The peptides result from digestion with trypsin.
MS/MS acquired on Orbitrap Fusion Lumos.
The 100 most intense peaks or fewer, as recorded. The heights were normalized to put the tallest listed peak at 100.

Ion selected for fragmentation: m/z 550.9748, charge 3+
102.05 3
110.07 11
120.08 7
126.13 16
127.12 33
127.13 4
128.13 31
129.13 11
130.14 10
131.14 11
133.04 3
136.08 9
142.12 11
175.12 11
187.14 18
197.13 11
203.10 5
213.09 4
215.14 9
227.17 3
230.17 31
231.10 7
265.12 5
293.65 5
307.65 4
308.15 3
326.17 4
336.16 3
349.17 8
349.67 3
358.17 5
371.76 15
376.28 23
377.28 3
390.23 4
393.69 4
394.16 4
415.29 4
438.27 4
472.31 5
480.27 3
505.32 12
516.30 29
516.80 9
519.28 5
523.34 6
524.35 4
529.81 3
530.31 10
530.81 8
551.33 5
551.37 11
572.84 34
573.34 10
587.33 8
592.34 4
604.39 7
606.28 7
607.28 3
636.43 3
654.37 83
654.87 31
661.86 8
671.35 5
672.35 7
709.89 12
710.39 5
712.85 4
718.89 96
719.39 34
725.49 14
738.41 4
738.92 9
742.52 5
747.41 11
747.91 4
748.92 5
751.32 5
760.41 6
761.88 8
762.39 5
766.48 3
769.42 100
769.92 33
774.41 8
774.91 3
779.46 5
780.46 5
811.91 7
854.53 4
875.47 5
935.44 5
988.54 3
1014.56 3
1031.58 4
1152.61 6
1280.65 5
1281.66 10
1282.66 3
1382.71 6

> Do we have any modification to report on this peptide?
Yes. What should be reported: carbamidomethylation on C6 and a TMT 6/10/11-plex tag on K11.

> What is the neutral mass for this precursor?
Evaluating 3 × (m/z − 1.00728) gives 1649.903 Da.

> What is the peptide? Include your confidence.
ITEYLC[+57.0215]EPLRK[+229.1629] (near certain, 99%)

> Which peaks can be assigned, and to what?
376.28 is y1 +K[+229.1629] | 742.52 is y4 +PLR | 371.76 is y4 2+ | 1031.58 is y6 +C[+57.0215]E | 516.30 is y6 2+ | 572.84 is y7 2+ +L | 654.37 is y8 2+ +Y | 718.89 is y9 2+ +E | 769.42 is y10 2+ +T | 215.14 is b2 +IT | 725.49 is y4-NH3 | 854.53 is y5-NH3 | 1014.56 is y6-NH3 | 709.89 is y9-H2O 2+ | 760.41 is y10-H2O 2+ | 197.13 is b2-H2O | 326.17 is b3-H2O | 187.14 is a2 | 203.10 is internal TE-CO | 213.09 is internal TE-H2O | 231.10 is internal TE | 394.16 is internal TEY | 102.05 is imm E | 133.04 is imm C(cam) | 136.08 is imm Y | 230.17 is intact tag | 126.13 is reporter | 127.12 is reporter | 127.13 is reporter | 128.13 is reporter | 129.13 is reporter | 130.14 is reporter | 131.14 is reporter | 377.28 is y1 iso1 | 516.80 is y6 2+ iso1 | 573.34 is y7 2+ iso1 | 654.87 is y8 2+ iso1 | 710.39 is y9-H2O 2+ iso1 | 719.39 is y9 2+ iso1 | 769.92 is y10 2+ iso1

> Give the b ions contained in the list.
b2.